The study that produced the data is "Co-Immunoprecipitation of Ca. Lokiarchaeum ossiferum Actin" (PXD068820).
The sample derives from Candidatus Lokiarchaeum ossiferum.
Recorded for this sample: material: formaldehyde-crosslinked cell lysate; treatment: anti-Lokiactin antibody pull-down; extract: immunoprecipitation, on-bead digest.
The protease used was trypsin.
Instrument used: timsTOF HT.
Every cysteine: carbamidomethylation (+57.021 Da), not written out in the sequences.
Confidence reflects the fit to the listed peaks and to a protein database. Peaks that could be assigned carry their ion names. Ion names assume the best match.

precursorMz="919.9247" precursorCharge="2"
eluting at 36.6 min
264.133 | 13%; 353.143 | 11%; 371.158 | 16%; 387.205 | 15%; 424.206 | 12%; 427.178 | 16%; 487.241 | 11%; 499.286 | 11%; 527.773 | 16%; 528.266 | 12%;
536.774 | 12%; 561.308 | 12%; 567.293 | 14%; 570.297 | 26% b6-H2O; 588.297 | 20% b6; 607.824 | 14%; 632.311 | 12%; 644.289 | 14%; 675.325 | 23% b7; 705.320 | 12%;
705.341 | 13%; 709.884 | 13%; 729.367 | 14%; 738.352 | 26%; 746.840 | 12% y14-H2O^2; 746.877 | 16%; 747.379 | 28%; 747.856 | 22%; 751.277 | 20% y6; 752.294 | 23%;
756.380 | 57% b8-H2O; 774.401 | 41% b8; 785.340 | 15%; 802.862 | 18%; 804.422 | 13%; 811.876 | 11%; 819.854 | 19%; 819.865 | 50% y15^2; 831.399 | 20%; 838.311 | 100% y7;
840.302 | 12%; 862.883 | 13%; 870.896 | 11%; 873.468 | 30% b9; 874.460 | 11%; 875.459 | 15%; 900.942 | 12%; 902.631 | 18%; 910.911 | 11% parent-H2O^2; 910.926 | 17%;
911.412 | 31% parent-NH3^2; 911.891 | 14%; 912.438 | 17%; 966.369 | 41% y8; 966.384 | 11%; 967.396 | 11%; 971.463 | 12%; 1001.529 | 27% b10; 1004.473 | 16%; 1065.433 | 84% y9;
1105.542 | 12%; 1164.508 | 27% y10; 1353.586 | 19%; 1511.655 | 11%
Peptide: VTQGTTSVVQSFN[-17.0265]RGDC (35%)